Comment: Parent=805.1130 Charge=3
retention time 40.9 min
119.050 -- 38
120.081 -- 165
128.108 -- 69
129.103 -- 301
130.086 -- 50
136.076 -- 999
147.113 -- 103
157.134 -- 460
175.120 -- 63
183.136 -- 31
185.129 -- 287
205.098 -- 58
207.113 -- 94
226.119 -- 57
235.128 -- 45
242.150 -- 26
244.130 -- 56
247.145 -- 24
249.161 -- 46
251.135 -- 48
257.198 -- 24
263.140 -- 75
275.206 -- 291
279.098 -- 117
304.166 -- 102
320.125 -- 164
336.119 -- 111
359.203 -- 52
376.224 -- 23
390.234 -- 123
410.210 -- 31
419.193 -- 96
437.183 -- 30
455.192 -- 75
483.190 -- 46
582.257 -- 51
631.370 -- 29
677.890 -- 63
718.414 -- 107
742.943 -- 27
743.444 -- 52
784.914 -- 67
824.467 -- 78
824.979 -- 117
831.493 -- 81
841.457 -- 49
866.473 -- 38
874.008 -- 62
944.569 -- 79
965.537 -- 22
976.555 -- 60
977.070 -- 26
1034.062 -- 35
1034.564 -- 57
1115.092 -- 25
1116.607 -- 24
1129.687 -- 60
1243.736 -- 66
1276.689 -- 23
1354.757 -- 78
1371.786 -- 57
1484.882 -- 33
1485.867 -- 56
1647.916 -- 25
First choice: LAYDGFVYIQNGKLLSGAIDKK
Match confidence: 0.99
Mods: none | Monoisotopic mass: 2412.3053 Da | Matched intensity: 78% | Observed mass: 2412.317 Da | Residues whose order the peaks leave open: L1-A2, Y3-F6, G12-K13, G17-I19
Fragment annotation:
ion	m/z
F immonium	120.081
y1-H2O	129.103
y1-NH3	130.086
Y immonium	136.076
y1	147.113
a2	157.134
b2	185.129
internal GF	205.098
internal IQ	242.150
internal DK	244.130
internal FV	247.145
y2-H2O	257.198
internal VY	263.140
y2	275.206
internal YD	279.098
internal GFV	304.166
internal DGF	320.125
internal YDG	336.119
internal VYI	376.224
y3	390.234
internal FVY	410.210
internal DGFV	419.193
internal YDGF	483.190
y6	631.370
y13-NH3²⁺	677.890
y7	718.414
y14²⁺	742.943
y15²⁺	824.467
y8	831.493
y16²⁺	874.008
y9	944.569
y20²⁺	1115.092
y11	1129.687
y12	1243.736
y13-NH3	1354.757
y13	1371.786
y14	1484.882
y15	1647.916

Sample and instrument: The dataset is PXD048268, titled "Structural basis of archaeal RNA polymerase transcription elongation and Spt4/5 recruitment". Sampled organism(s): Pyrococcus furiosus. Recorded for this sample: material: His-tag affinity eluate from cell lysate; genotype: His-tagged rpoD (RNA polymerase subunit D); treatment: pulldown bait: His-tagged RNA polymerase; time: 12 hours growth; medium: half-strength SME with yeast extract, peptone, pyruvate; setting: 95 °C, anaerobic. Digestion enzyme: trypsin. Mass spectrometer: Q Exactive HF.